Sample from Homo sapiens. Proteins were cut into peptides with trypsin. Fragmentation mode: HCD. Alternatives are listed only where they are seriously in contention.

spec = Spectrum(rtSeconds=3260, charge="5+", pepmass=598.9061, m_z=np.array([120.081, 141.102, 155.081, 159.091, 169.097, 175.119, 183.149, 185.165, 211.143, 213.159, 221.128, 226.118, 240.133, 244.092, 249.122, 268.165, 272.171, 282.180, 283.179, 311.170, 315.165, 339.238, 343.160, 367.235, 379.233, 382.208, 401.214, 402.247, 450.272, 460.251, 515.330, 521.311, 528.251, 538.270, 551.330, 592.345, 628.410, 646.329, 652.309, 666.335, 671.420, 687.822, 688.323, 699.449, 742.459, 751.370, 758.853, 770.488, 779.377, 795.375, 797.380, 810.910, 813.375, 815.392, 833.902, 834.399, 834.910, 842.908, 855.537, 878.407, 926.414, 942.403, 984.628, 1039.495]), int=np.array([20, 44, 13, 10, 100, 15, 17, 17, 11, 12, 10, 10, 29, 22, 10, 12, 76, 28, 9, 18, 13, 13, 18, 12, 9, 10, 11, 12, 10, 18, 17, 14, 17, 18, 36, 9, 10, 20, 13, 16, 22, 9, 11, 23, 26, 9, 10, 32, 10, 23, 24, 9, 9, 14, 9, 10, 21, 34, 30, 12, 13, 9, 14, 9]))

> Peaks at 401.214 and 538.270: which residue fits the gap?
It works out to 137.056, which fits histidine (H) (residue mass 137.059).

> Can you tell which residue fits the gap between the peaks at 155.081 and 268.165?
The spacing comes out at 113.084. That corresponds to leucine or isoleucine (L/I), residue mass 113.084.

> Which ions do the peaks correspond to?
175.119 is y1 | 272.171 is y2 | 401.214 is y3 | 538.270 is y4 | 666.335 is y5 | 795.375 is y6 | 942.403 is y7 | 528.251 is y8++ | 652.309 is y10++ | 687.822 is y11++ | 758.853 is y13++ | 842.908 is y15++ | 155.081 is b2 | 268.165 is b3 | 367.235 is b4 | 815.392 is b8 | 878.407 is y7-CH4SO | 810.910 is y15-CH4SO++ | 833.902 is y15-H2O++ | 834.399 is y15-NH3++ | 797.380 is b8-H2O | 339.238 is a4 | 240.133 is int(PAA) | 282.180 is int(LPA) | 311.170 is int(PAAA) | 315.165 is int(AAAT) | 379.233 is int(PLPA) | 382.208 is int(PAAAA) | 450.272 is int(PALPA) | 521.311 is int(PALPAA) | 120.081 is immonium F | 688.323 is y11++ 13C

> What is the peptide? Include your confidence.
GPLVMTESPLPALPAAAATFLM(+15.99)EQHEPR
Certainty: 98%